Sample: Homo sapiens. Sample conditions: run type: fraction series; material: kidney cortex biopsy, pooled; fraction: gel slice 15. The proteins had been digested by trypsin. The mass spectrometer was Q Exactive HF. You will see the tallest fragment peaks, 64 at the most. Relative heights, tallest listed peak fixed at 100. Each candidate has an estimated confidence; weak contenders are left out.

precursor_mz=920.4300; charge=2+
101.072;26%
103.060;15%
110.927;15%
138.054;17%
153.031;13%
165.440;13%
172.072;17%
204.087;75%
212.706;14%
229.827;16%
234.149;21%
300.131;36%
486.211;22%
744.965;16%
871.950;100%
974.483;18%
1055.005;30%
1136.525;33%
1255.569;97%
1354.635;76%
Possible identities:
1. GNQWVGYDDQESVKSK (90%)
Formula: C79H118N22O29
Bond coverage: 5 of 15
Source protein: Chitinase-3-like protein 1 (CHI3L1, P36222)
Position in protein: 322-337
Species: Homo sapiens
Fragment matches: imm(Q) 101.072, b2 172.072, y2 234.149, b3 300.131, b4 486.211, y11 1255.569, y12 1354.635